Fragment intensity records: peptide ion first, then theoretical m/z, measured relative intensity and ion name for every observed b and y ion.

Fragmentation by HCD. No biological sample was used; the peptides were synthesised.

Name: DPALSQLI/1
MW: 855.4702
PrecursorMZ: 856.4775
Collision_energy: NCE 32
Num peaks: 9
132.102 3 y1
213.087 21 b2
245.186 6 y2
284.124 100 b3
373.245 1 y3
397.208 32 b4
484.240 16 b5
612.299 16 b6
725.383 13 b7

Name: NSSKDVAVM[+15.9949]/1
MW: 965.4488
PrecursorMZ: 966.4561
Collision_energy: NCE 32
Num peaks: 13
166.053 18 y1
202.082 26 b2
265.122 5 y2
289.114 8 b3
336.159 9 y3
417.209 12 b4
435.227 5 y4
532.236 100 b5
631.305 79 b6
678.349 6 y6
702.342 62 b7
765.381 8 y7
801.410 39 b8

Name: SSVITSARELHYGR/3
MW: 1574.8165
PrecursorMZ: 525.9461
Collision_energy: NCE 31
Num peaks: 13
175.071 9 b2
175.119 3 y1
274.140 8 b3
387.224 2 b4
395.204 3 y3
501.267 4 y8^2+
532.263 3 y4
544.783 18 y9^2+
595.307 86 y10^2+
645.347 2 y5
651.849 100 y11^2+
701.383 46 y12^2+
744.900 9 y13^2+

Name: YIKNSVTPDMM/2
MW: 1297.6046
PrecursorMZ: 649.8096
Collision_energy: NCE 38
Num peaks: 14
150.058 100 y1
277.155 21 b2
281.099 84 y2
396.126 7 y3
403.724 7 b7^2+
405.250 6 b3
493.179 72 y4
519.293 25 b4
594.226 20 y5
606.325 15 b5
705.393 17 b6
806.441 18 b7
1018.520 14 b9
1022.465 10 y9

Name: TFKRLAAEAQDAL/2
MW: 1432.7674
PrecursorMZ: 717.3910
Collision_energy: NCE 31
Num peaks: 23
132.102 7 y1
203.139 9 y2
249.123 6 b2
318.166 4 y3
394.742 2 b7^2+
446.225 5 y4
459.264 8 b8^2+
494.782 14 b9^2+
517.262 2 y5
533.319 5 b4
558.812 20 b10^2+
593.333 5 y11^2+
616.325 100 b11^2+
646.404 4 b5
651.844 30 b12^2+
788.478 14 b7
917.520 22 b8
988.557 19 b9
1057.564 3 y10
1116.616 12 b10
1185.659 3 y11
1231.643 8 b11
1302.680 2 b12

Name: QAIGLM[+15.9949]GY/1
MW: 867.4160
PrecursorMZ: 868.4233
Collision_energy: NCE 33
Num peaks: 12
182.081 3 y1
200.103 30 b2
239.103 6 y2
313.187 27 b3
370.208 44 b4
386.138 100 y3
483.293 11 b5
499.222 16 y4
556.244 13 y5
630.328 6 b6
669.328 29 y6
687.349 3 b7

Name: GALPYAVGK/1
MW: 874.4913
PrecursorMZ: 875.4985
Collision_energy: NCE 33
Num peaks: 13
147.113 5 y1
204.134 20 y2
242.150 11 b3
303.203 32 y3
339.203 11 b4
374.240 36 y4
502.266 7 b5
537.303 6 y5
573.303 29 b6
634.356 100 y6
672.372 14 b7
729.393 2 b8
747.440 9 y7

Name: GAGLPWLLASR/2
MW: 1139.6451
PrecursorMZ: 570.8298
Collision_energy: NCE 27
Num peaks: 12
129.066 1 b2
186.087 14 b3
262.151 1 y2
299.171 13 b4
333.188 4 y3
421.748 50 y7^2+
446.272 5 y4
478.290 2 y8^2+
559.356 7 y5
745.436 5 y6
842.488 100 y7
1012.594 2 y9

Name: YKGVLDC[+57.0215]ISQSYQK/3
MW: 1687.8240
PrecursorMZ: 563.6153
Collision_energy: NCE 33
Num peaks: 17
147.113 10 y1
275.171 11 y2
292.166 8 b2
338.687 4 b6^2+
418.702 2 b7^2+
438.235 11 y3
448.255 6 b4
518.760 1 b9^2+
525.267 30 y4
561.340 9 b5
653.325 14 y5
676.366 18 b6
740.357 100 y6
836.397 40 b7
853.441 15 y7
949.481 4 b8
1013.472 4 y8

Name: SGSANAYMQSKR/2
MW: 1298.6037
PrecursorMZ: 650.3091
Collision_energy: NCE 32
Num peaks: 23
145.061 14 b2
175.119 25 y1
232.093 35 b3
303.130 9 b4
303.214 6 y2
390.246 20 y3
406.708 5 y6^2+
417.173 7 b5
442.226 7 y7^2+
488.210 16 b6
499.248 20 y8^2+
518.305 29 y4
534.766 21 y9^2+
578.282 18 y10^2+
606.793 10 y11^2+
649.345 64 y5
651.273 3 b7
782.314 2 b8
812.408 100 y6
883.445 63 y7
997.488 61 y8
1068.526 13 y9
1155.557 4 y10

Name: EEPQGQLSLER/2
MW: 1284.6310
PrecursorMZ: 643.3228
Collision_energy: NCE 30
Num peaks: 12
175.119 3 y1
259.092 5 b2
304.162 2 y2
417.246 3 y3
465.754 1 y8^2+
504.278 10 y4
514.280 100 y9^2+
617.362 9 y5
745.420 4 y6
802.442 32 y7
930.500 8 y8
1027.553 19 y9